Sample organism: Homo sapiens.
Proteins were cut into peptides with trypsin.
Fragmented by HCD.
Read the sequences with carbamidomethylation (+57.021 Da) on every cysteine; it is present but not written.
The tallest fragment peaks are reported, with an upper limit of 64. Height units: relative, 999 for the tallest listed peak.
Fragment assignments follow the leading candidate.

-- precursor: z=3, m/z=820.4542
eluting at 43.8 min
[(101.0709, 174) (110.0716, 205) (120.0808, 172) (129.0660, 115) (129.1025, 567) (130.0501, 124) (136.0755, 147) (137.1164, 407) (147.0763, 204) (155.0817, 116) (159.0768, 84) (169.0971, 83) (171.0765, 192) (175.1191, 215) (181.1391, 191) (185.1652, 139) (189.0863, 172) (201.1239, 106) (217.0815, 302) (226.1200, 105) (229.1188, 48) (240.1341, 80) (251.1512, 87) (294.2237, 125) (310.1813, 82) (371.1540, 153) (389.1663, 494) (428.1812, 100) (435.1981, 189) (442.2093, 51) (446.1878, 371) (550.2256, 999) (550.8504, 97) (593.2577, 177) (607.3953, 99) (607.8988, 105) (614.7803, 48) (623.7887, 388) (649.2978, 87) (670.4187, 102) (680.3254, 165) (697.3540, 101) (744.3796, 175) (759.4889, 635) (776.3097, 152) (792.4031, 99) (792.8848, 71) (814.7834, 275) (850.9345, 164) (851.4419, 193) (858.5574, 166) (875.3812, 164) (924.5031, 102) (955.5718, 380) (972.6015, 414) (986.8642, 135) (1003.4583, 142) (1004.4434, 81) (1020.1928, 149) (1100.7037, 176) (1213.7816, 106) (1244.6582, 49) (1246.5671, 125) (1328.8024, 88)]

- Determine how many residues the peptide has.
  Number of residues: 20.

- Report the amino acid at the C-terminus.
  Arginine (R).

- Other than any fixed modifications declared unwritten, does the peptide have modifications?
  No.

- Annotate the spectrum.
  175.1191,y1
759.4889,y6
858.5574,y7
972.6015,y8
1100.7037,y9
550.8504,y9^2
1213.7816,y10
607.3953,y10^2
1328.8024,y11
955.5718,y16^2
435.1981,b3
550.2256,b4
875.3812,b7
1003.4583,b8
1246.5671,b10
623.7887,b10^2
680.3254,b11^2
744.3796,b12^2
850.9345,b14^2
614.7803,b10-H2O^2
792.4031,b13-H2O^2
792.8848,b13-NH3^2
814.7834,prec-NH3^3
201.1239,EV-CO internal
229.1188,EV internal
697.3540,PEVQKD internal
101.0709,imm. Q
120.0808,imm. F
136.0755,imm. Y
607.8988,y10^2 iso1
851.4419,b14^2 iso1

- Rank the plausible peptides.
    RYDDPEVQKDIKNVPFKIVR (confidence 99%)

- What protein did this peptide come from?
  Stress-70 protein, mitochondrial (HSPA9, P38646), residues 127 to 146.